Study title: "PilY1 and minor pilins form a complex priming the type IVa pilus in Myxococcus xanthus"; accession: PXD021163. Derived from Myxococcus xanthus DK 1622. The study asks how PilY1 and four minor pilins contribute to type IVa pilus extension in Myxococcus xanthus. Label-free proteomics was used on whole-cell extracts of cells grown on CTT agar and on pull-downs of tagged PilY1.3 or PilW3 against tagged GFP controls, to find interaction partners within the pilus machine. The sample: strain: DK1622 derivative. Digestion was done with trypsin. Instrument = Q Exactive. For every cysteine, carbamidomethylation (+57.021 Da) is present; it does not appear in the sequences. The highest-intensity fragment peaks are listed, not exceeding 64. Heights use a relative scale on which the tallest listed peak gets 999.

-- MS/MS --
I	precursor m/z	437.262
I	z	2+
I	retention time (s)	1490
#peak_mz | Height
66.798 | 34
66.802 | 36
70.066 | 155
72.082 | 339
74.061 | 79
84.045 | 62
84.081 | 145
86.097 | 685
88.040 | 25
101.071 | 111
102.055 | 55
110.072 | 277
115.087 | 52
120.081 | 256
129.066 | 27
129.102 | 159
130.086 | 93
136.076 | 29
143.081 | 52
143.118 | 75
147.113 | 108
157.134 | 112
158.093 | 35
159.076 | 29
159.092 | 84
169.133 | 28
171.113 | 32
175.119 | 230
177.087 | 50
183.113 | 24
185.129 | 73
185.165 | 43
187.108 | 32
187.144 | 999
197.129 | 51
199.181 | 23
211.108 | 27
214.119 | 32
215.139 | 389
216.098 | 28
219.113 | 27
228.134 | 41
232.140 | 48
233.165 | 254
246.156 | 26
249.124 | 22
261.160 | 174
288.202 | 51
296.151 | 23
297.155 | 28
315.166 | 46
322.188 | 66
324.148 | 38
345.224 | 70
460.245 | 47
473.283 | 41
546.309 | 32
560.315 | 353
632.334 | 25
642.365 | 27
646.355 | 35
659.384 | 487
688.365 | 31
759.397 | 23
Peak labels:
175.119: y1 +R
246.156: y2 +A
345.224: y3 +V
473.283: y4 +Q
560.315: y5 +S
659.384: y6 +V
215.139: b2 +TL
158.093: y1-NH3
197.129: b2-H2O
74.061: a1
187.144: a2
143.118: VA-CO internal
171.113: VA internal
187.108: VS internal
216.098: SQ internal
228.134: QV internal
297.155: VSQ-H2O internal
315.166: VSQ internal
72.082: imm V
84.045: imm Q-NH3
86.097: imm L/I
101.071: imm Q
Best match: TLVSQVAR
ID confidence: very strong, 99%
Intensity explained: 59%
Protein: histidine kinase (MXAN_7027, Q1CWT3)
Residues: 308-315
Neutral mass: 872.509 Da
Stretches of unproven order: T1-L2